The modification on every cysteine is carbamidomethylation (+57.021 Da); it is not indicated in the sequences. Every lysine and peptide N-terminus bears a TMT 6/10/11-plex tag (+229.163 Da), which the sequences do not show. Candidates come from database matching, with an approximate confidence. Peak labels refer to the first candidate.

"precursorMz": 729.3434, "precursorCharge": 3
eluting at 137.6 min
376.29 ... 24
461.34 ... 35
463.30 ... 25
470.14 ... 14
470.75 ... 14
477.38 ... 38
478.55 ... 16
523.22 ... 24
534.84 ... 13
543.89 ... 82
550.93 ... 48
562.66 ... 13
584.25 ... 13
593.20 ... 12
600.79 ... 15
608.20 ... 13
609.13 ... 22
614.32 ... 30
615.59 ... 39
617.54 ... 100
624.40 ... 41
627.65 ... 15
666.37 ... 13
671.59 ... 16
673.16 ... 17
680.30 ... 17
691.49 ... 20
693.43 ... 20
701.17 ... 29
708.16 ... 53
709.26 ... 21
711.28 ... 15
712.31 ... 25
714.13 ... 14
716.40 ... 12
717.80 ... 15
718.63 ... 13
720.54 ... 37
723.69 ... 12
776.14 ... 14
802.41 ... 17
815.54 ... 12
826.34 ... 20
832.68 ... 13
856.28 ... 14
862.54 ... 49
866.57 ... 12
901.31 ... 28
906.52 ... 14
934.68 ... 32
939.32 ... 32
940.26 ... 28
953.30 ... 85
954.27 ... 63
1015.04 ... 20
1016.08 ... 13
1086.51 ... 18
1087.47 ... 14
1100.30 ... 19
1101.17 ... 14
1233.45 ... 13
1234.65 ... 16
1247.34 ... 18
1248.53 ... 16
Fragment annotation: 617.54 b_8^2, 953.30 y_7, 543.89 b_7^2, 954.27 y_7 iso1, 550.93 y_8^2, 624.40 y_9^2, 477.38 y_7^2, 939.32 b_6, 826.34 b_5, 1100.30 y_8, 1086.51 b_7, 1247.34 y_9, 1248.53 y_9 iso1, 1101.17 y_8 iso1, 1087.47 b_7 iso1, 856.28 y_6, 534.84 b_7-H2O^2, 1233.45 b_8
Rank 1: SFTCTLFM(+15.99)PFEEFER
Est. probability: 90%
Calculated mass: 2185.0063 Da
Matched intensity: 41%
From protein: Kynurenine 3-monooxygenase (Kmo, Q91WN4)
Position in protein: 232-246
Species: Mus musculus
Stretches of unproven order: S1-T5, F10-R15

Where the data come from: Origin (species): Mus musculus. Experimental condition: material: liver; strain: Collaborative Cross inbred strains (mixed); mixed: 10 Collaborative Cross mice of both sexes plus pooled reference channel. The proteins had been digested by trypsin. Acquired on Orbitrap Fusion Lumos with CID. Low-resolution MS/MS; allow 0.5 m/z on fragment masses.